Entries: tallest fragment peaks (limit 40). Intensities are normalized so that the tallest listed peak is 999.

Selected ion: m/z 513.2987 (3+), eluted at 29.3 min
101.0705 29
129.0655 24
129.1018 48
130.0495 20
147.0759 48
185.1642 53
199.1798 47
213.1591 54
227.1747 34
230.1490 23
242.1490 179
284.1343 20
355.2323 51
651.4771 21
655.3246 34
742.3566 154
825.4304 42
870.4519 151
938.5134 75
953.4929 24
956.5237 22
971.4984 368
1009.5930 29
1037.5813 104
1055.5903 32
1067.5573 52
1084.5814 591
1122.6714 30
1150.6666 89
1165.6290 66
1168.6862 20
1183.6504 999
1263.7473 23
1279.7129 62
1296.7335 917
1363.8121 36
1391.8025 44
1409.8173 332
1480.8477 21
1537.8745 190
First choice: GAIIVLTKSGRSAHQ
Assignment confidence: 99%
Modifications: none
Formula: C66H116N22O20
Precursor error: +0.4 ppm
Cleavages seen: 11 of 14
Observed mass: 1536.874 Da
Order not fixed by the main ion series: G10-A13
Marked peaks:
101.0705 29 a2
129.0655 24 b2
129.1018 48 ?
130.0495 20 y1-17
147.0759 48 y1
185.1642 53 int. IV-28
199.1798 47 int. II-28
213.1591 54 int. IV
227.1747 34 int. II
230.1490 23 int. TK
242.1490 179 b3
284.1343 20 y2
355.2323 51 b4
651.4771 21 ?
655.3246 34 y6
742.3566 154 y7
825.4304 42 ?
870.4519 151 y8
938.5134 75 ?
953.4929 24 y9-18
956.5237 22 ?
971.4984 368 y9
1009.5930 29 ?
1037.5813 104 ?
1055.5903 32 ?
1067.5573 52 y10-17
1084.5814 591 y10
1122.6714 30 ?
1150.6666 89 ?
1165.6290 66 y11-18
1168.6862 20 ?
1183.6504 999 y11
1263.7473 23 ?
1279.7129 62 y12-17
1296.7335 917 y12
1363.8121 36 a14
1391.8025 44 b14
1409.8173 332 y13
1480.8477 21 y14
1537.8745 190 p

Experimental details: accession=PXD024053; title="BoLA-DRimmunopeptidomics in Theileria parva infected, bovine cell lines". The origin of the sample is Bos taurus. Data were acquired on peptides that had not been treated with a protease.